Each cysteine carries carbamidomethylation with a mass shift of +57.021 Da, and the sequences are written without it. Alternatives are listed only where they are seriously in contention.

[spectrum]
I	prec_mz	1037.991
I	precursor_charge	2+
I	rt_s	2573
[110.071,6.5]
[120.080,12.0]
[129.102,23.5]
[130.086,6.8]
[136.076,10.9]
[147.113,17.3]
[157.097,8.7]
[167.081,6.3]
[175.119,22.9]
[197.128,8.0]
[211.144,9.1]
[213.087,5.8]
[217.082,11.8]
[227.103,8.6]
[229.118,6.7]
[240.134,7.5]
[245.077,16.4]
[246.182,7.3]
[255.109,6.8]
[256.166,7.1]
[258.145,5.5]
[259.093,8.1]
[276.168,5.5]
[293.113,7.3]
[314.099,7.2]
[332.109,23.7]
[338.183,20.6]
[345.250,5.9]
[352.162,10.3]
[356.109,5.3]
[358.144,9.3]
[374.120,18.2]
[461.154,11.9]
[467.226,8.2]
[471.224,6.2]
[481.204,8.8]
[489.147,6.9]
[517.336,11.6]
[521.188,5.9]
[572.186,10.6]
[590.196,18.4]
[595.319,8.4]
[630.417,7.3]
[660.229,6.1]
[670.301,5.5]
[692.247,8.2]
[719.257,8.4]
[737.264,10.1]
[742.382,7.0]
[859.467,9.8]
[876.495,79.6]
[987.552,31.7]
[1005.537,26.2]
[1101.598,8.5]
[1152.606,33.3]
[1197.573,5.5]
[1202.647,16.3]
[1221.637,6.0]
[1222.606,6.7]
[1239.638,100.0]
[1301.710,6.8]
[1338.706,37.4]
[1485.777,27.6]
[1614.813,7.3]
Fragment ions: {"y1 +R": 175.119, "y2 +Y": 338.183, "y3 +E": 467.226, "y4 +K": 595.319, "y7 +PAL": 876.495, "y8 +E": 1005.537, "y9 +F": 1152.606, "y10 +S": 1239.638, "y11 +V": 1338.706, "y12 +F": 1485.777, "y13 +E": 1614.813, "b2 +TD": 217.082, "b3 +D": 332.109, "b4 +E": 461.154, "b5 +E": 590.196, "b6 +F": 737.264, "y7-NH3": 859.467, "y10-H2O": 1221.637, "y10-NH3": 1222.606, "b3-H2O": 314.099, "b5-H2O": 572.186, "b6-H2O": 719.257, "int(EP)": 227.103, "int(KE-H2O)": 240.134, "int(DE)": 245.077, "int(KE)": 258.145, "int(EE)": 259.093, "int(EY)": 293.113, "int(DEE-H2O)": 356.109, "int(DEE)": 374.120, "int(DDEE)": 489.147, "int(DEEF)": 521.188, "Imm-F": 120.080, "Imm-Y": 136.076}
Proposed sequence: TDDEEFVSFEPALKEYR
Posterior probability: 90%
Formula: C93H135N21O33; Calculated monoisotopic mass: 2073.9531 Da; Cleavages seen: 13 of 16; From protein: DNA-directed RNA polymerase (rpoB, K4LMZ7); Location: 691-707; Protein's organism: Prevotella intermedia

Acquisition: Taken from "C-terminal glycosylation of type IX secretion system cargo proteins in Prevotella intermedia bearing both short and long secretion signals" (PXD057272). The sample was prepared from Prevotella intermedia ATCC 25611 = DSM 20706. enzyme=trypsin. Recorded on Orbitrap Fusion Lumos.